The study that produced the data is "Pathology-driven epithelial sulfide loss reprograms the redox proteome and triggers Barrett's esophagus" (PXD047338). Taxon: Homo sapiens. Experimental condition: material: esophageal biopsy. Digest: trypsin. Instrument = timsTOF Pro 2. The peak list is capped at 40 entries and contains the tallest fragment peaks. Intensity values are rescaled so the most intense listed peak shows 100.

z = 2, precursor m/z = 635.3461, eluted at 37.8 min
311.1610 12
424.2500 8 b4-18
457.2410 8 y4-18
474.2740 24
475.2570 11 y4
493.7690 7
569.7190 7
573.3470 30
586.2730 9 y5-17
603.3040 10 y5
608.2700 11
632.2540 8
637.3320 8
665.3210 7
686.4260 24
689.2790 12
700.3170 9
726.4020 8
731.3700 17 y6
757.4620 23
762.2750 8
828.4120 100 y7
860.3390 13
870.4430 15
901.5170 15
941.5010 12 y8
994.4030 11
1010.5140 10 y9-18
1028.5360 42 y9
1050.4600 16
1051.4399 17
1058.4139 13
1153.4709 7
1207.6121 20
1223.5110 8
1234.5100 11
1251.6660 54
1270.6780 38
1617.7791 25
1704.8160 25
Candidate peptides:
* QLSLPQQEAQK, high, 99%
Calculated mass: 1268.6725 Da
Precursor mass error: +4.1 ppm
Intensity explained: 32%
Cleavages seen: 6 of 10
Organism: Homo sapiens